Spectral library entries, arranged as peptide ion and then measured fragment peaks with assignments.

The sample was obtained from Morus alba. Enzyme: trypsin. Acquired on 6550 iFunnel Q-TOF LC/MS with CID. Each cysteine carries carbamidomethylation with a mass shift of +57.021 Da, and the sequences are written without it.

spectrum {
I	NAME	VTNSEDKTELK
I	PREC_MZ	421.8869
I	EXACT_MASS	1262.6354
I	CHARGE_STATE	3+
peak_mz|INTENSITY|Ion
72.080|100|imm(V)
582.792|75|y10++
532.265|61|y9++
201.122|30|b2
173.127|24|a2
129.098|21|
130.081|14|
74.058|13|imm(T)
583.787|13|
416.217|13|
210.021|12|
321.618|12|
70.031|11|
430.673|9|
523.255|9|y9-H2O++
260.195|8|y2
153.937|8|
216.097|8|TN internal
523.766|8|
573.783|8|y10-H2O++
398.602|8|
315.165|8|b3
550.250|8|
588.776|7|
575.246|7|
402.207|7|
415.884|7|parent-H2O+++
169.057|7|
432.167|6|TNSE internal
55.055|6|
189.082|6|
573.388|6|
73.990|6|
110.059|6|
196.073|6|
547.194|6|
561.190|6|
128.104|5|
183.113|5|b2-H2O
416.541|5|
949.481|5|y8
102.053|5|
286.109|5|
466.201|5|
292.828|5|
424.143|5|
200.097|5|
444.014|5|
276.886|5|
138.087|5|
512.279|5|
619.388|5|
950.463|4|
531.232|4|b5
565.285|4|
475.243|4|y8++
377.771|4|
344.873|4|
414.203|4|
359.254|4|
917.431|4|
404.124|4|
362.850|4|
239.148|4|
}
Assignment confidence: 0.98

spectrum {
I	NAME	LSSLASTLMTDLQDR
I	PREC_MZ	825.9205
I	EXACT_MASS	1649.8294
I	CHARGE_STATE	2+
peak_mz|INTENSITY|Ion
72.080|100|
1179.561|82|y10
359.189|76|SSLA internal
878.403|75|y7
201.123|66|b2
270.140|66|b3-H2O
991.479|49|y8
816.909|46|parent-H2O++
472.280|41|b5
1250.595|41|y11
175.117|41|y1
874.936|38|
229.112|38|
808.421|35|
1251.581|35|
906.678|35|
383.226|33|b4-H2O
1042.568|32|
660.353|31|b7
447.167|29|
541.262|28|
1092.534|27|y9
235.088|26|
523.284|26|
137.078|26|
737.422|26|
58.060|25|
761.135|25|
261.160|25|
156.077|25|
770.219|25|
636.755|25|
747.359|24|y6
836.860|24|
504.270|24|
342.158|23|
646.311|23|y5
373.235|23|
756.335|23|
531.291|23|y4
189.084|22|
288.152|22|b3
454.271|22|b5-H2O
759.852|22|
315.134|22|
838.379|21|
341.180|20|
472.229|20|
1022.805|20|
763.330|20|
559.315|20|b6
225.100|20|
1264.636|20|
623.278|20|
413.201|20|
86.096|19|imm(L/I)
417.216|19|
453.225|19|
741.810|19|
684.241|19|
242.111|19|
904.458|19|
1101.086|19|
401.239|18|b4
}
Assignment confidence: 0.99

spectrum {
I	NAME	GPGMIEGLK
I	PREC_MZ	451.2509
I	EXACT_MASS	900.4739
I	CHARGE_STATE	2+
peak_mz|INTENSITY|Ion
127.085|100|a2
155.080|69|b2
70.063|59|imm(P)
747.407|57|y7
86.097|34|imm(L/I)
185.161|31|
688.386|31|
213.158|30|
422.731|27|y8++
129.103|25|y1-H2O
689.376|19|
559.339|18|y5
72.079|18|
340.395|15|
147.110|15|y1
446.258|13|y4
283.050|12|
371.736|12|
704.390|12|
268.151|11|
428.729|11|
689.412|11|
267.143|11|
337.679|11|
442.722|11|parent-NH3++
159.093|10|
428.255|10|y4-H2O
503.249|10|
584.267|10|
748.398|10|
338.185|10|
286.124|10|
173.091|9|
674.354|9|
199.180|9|
227.176|8|
562.802|8|
431.133|8|
424.094|8|
755.397|8|
618.799|8|
89.070|8|
343.144|8|b4
374.226|7|
197.163|7|
442.772|6|
315.153|6|
298.122|6|
413.178|6|
246.179|6|
367.878|6|
300.143|6|
460.223|6|
748.426|6|
380.762|6|
212.100|6|b3
672.443|6|
250.112|6|
676.333|6|
442.208|6|
163.113|5|
690.401|5|
756.352|5|
188.091|5|
}
Assignment confidence: 0.90